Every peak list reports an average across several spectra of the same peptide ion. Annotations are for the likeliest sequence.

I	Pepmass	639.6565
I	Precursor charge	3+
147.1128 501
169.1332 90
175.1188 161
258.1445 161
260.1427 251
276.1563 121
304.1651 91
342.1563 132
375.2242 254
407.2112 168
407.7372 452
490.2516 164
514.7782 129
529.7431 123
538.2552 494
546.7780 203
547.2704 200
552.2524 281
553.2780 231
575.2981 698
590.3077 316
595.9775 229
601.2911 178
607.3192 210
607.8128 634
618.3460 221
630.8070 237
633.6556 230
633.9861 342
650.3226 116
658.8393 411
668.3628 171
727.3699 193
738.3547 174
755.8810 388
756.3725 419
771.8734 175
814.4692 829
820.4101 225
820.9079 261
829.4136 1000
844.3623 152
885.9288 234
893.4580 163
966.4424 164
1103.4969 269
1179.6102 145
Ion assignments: {"147.11": "y1 +K", "276.16": "y2 +E", "375.22": "y3 +V", "490.25": "y4 +D", "618.35": "y5 +K", "814.47": "y7 +PV", "407.74": "y7++", "1179.61": "y11", "590.31": "y11++", "658.84": "y12++ +H", "727.37": "y13++ +H", "755.88": "y14++ +G", "829.41": "y15++ +F", "553.28": "y15+++", "893.46": "y16++ +K", "595.98": "y16+++", "260.14": "b2 +MK", "407.21": "b3 +F", "601.29": "b5 +GH", "738.35": "b6 +H", "966.44": "b9 +GGN", "1103.50": "b10 +H", "552.25": "b10++", "771.87": "b14++", "885.93": "b16++ +VE", "258.14": "y2-H2O", "820.41": "y15-H2O++", "820.91": "y15-NH3++", "633.66": "precursor-H2O+++", "633.99": "precursor-NH3+++", "342.16": "int FGH", "668.36": "int PVKDVE", "756.37": "y14++ isotope"}
Assignment: MKFGHHGGNHPVKDVEK
Estimated probability: 99%
Modified residues: none | Calculated monoisotopic mass: 1915.9475 Da | Backbone bonds with an ion: 13 of 16 | Source protein: Carbamoyl phosphate synthase small chain (carA, P0A6F1) | Location: 286-302 | Species: Escherichia coli | Order not shown by the fragments: G7-N9, P11-V12

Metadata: Sample origin: Escherichia coli. Fragmentation was done with HCD.